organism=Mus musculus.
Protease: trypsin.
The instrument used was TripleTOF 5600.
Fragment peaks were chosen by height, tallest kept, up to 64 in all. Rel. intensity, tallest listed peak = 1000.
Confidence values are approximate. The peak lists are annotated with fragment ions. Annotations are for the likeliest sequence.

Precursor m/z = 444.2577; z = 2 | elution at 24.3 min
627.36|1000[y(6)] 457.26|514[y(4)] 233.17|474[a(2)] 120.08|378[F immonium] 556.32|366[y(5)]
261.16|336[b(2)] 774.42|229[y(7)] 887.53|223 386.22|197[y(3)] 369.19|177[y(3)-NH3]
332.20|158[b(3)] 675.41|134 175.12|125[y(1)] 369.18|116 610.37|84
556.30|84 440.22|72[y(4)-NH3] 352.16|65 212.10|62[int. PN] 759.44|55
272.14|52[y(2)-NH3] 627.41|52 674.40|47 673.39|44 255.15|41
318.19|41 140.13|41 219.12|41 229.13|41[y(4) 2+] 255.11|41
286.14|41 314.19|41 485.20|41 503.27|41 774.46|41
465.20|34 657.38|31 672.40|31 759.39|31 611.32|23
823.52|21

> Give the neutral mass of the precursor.
It is 886.501 Da, since (m/z − 1.00728) × 2 gives that value.

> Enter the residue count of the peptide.
8 residues.

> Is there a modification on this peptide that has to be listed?
The answer is no.

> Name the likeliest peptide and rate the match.
* LFAVAPNR - 99%